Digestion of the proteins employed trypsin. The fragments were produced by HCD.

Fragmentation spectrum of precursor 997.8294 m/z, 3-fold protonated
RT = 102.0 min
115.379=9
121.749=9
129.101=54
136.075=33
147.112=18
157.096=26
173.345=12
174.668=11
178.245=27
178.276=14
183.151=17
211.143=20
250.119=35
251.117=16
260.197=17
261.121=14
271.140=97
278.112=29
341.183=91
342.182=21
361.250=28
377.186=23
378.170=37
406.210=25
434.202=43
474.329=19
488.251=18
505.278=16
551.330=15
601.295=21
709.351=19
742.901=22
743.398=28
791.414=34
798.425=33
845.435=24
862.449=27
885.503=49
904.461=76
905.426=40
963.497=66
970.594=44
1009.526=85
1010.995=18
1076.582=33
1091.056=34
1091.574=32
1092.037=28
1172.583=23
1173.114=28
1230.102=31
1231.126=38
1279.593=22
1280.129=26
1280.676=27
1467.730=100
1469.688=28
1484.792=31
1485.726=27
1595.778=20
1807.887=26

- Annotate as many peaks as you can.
  y1 +K at 147.112; y2 +I at 260.197; y3 +T at 361.250; y4 +L at 474.329; y7 +SDD at 791.414; y8 +A at 862.449; y9 +T at 963.497; y10 +I at 1076.582; y13 +PYM at 1467.730; y14++ +K at 798.425; y16 +PD at 1807.887; y16++ at 904.461; y18++ +PL at 1009.526; y19++ +Y at 1091.056; y20++ +Y at 1172.583; y21++ +D at 1230.102; b2 +GV at 157.096; b3 +N at 271.140; b4 +Y at 434.202; y8-NH3 at 845.435; b19-H2O++ at 1092.037; a2 at 129.101; a4 at 406.210; PL-CO internal at 183.151; PL internal at 211.143; NY-CO internal at 250.119; YP internal at 261.121; NY internal at 278.112; PDK internal at 341.183; PDKPY internal at 601.295; Y immonium at 136.075

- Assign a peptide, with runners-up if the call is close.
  {"GVNYVDYYPLPDKPYMITASDDLTIK": 0.99}

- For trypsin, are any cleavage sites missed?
  It has none.

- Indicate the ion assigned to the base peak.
  The signal at m/z 1467.730 is annotated y13: the last 13 residues (PYMITASDDLTIK), charge 1+.

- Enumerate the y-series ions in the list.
  y1, y2, y3, y4, y7, y8, y9, y10, y13, y14, y16, y18, y19, y20 and y21.